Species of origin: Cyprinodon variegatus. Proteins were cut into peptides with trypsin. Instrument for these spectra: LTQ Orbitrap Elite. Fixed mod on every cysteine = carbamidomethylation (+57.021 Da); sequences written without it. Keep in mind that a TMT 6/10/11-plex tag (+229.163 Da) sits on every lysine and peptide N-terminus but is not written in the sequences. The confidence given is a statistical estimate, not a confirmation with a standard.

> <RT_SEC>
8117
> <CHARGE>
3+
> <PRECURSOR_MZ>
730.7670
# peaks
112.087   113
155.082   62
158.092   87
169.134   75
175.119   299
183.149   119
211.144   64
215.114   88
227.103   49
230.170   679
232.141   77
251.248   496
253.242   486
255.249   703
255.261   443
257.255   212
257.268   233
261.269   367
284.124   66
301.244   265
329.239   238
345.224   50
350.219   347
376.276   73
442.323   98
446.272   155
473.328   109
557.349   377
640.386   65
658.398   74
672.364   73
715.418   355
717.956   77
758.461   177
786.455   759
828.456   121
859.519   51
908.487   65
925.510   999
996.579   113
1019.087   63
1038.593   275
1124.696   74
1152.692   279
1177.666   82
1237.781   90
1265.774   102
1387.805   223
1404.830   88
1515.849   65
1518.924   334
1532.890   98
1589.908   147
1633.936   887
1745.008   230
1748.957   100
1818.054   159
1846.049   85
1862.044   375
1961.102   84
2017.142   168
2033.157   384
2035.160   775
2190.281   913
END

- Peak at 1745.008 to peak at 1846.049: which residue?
  The spacing of 101.041 matches threonine (T), whose residue mass is 101.048.

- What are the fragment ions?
  - 175.119: y1
- 232.141: y2
- 345.224: y3
- 446.272: y4
- 672.364: y6
- 828.456: y8
- 925.510: y9
- 1038.593: y10
- 1404.830: y13
- 1532.890: y15
- 1633.936: y16
- 1748.957: y17
- 1862.044: y18
- 329.239: b1
- 442.323: b2
- 557.349: b3
- 658.398: b4
- 715.418: b5
- 786.455: b6
- 1152.692: b9
- 1265.774: b10
- 1518.924: b13
- 1745.008: b15
- 1846.049: b16
- 158.092: y1-NH3
- 215.114: y2-NH3
- 908.487: y9-NH3
- 1177.666: y11-NH3
- 1387.805: y13-NH3
- 640.386: b4-H2O
- 301.244: a1
- 758.461: a6
- 1124.696: a9
- 1237.781: a10
- 2190.281: p
- 155.082: int(GP)
- 183.149: int(PI-CO)
- 211.144: int(PI)
- 227.103: int(PE)
- 284.124: int(GPE)
- 112.087: immonium R-NH3
- 230.170: whole tag

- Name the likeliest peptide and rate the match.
    VLDTGAPIRIPVGPETLGR	very high

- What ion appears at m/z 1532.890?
  The annotation at m/z 1532.890 is y15, which stands for the last 15 residues (GAPIRIPVGPETLGR), charge 1+.

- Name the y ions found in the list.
  y1, y2, y3, y4, y6, y8, y9, y10, y13, y15, y16, y17 and y18.

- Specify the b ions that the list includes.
  b1, b2, b3, b4, b5, b6, b9, b10, b13, b15 and b16.